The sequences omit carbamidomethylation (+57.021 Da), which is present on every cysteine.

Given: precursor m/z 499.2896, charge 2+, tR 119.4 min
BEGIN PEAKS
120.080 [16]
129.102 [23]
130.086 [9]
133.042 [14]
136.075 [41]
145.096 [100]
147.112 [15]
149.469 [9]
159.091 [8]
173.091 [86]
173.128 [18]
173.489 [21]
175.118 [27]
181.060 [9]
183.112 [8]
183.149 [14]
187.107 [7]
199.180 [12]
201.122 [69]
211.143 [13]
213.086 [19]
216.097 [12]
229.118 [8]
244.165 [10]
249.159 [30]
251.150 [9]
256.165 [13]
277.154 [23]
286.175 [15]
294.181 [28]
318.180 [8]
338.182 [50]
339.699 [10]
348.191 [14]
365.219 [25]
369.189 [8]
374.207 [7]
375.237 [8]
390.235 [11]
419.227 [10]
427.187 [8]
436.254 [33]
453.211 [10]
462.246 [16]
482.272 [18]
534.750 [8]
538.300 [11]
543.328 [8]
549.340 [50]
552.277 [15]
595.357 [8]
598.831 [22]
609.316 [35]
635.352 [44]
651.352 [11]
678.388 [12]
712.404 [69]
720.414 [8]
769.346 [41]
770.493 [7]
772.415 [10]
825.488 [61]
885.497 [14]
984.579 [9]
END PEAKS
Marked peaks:
  147.11 y1 +K
  294.18 y2 +F
  365.22 y3 +A
  436.25 y4 +A
  549.34 y5 +L
  712.40 y6 +Y
  825.49 y7 +L
  173.09 b2 +TA
  286.18 b3 +L
  129.10 y1-H2O
  130.09 y1-NH3
  277.15 y2-NH3
  348.19 y3-NH3
  419.23 y4-NH3
  145.10 a2
  256.17 int. LAA
  390.24 int. LYL
  120.08 imm(F)
  136.08 imm(Y)
Hits:
1. TALYLAAFK (prob. 0.99)
Mods: none; Molecular formula: C49H76N10O12; From protein: Serine/threonine-protein phosphatase 6 regulatory ankyrin repeat subunit B (Ankrd44, B2RXR6); Organism: Mus musculus; Observed mass: 996.565 Da; Stretches of unproven order: T1-A2
Another precursor seems to contribute: RPDLLTM[+15.9949]VVDYR/3 at m/z 498.60, with y1 175.12, y2 338.18, b3 369.19, y3 453.21, b4 482.27, y4 552.28, b5 595.36

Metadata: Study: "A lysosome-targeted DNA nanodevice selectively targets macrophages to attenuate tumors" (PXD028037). In terms of species, the sample is from Mus musculus. Peptides were generated by digestion with trypsin. Spectra were recorded on Orbitrap Fusion Lumos using HCD fragmentation.